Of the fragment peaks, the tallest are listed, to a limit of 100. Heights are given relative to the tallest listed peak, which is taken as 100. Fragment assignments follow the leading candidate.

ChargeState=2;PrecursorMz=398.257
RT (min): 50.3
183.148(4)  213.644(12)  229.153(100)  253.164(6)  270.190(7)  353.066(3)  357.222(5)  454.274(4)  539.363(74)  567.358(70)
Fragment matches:
m/z 229.153: y2
m/z 253.164: b2-NH3
m/z 270.190: b2
m/z 357.222: b3
m/z 454.274: b4
m/z 539.363: a5
m/z 567.358: b5
Assignment: LRSPIPL
Conf.: fairly high
Modifications: none; Formula: C37H66N10O9; Monoisotopic mass: 794.5014 Da; Share of listed intensity explained: 93%; Bonds covered: 4 of 6; Precursor neutral mass: 794.499 Da

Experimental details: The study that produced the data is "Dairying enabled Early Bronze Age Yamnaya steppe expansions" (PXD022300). Recorded for this sample: organism: Homo sapiens; material: dental calculus (ancient). Enzymatic digestion was performed using trypsin. Measured on Q Exactive HF.